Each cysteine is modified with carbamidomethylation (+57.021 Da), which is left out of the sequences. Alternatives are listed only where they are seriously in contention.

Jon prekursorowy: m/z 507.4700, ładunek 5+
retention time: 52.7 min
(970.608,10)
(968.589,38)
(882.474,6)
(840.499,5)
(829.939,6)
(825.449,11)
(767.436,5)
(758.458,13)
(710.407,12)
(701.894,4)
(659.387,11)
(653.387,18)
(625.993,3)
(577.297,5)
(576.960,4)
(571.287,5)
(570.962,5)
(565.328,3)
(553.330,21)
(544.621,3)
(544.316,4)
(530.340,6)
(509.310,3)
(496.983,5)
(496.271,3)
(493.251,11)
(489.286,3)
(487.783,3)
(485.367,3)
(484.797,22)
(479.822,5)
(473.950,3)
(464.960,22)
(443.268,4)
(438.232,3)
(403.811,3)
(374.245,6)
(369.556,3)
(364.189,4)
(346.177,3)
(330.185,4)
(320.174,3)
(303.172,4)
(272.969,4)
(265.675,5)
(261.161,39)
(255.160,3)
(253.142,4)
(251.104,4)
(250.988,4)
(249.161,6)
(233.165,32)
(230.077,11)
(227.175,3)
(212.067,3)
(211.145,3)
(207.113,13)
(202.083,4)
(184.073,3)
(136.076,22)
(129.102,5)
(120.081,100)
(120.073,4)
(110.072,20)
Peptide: LFLYSFNDNNSIHPLVEVQRK [firm, 99%]
Modified residues: none
Chemical formula: C116H177N31O33
Intensity explained: 68%
Bond coverage: 10 of 20
Taxon: Homo sapiens
Precursor neutral mass: 2532.314 Da
Order not fixed by the main ion series: L1-F2, Y4-D8, S11-I12, P14-L15, V18-K21
Fragment ions:
m/z 530.340: y4
m/z 265.675: y4^2
m/z 659.387: y5
m/z 758.458: y6
m/z 968.589: y8
m/z 484.797: y8^2
m/z 553.330: y9^2
m/z 653.387: y11^2
m/z 710.407: y12^2
m/z 767.436: y13^2
m/z 261.161: b2
m/z 374.245: b3
m/z 129.102: y1-H2O
m/z 544.316: y9-H2O^2
m/z 701.894: y12-NH3^2
m/z 233.165: a2
m/z 184.073: int NS-H2O
m/z 202.083: int NS
m/z 211.145: int PL
m/z 230.077: int ND
m/z 251.104: int YS
m/z 346.177: int LYS-H2O
m/z 364.189: int LYS
m/z 110.072: Imm-H
m/z 120.081: Imm-F
m/z 136.076: Imm-Y

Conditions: The sample was prepared from Homo sapiens. Digested with trypsin. Fragmentation = HCD.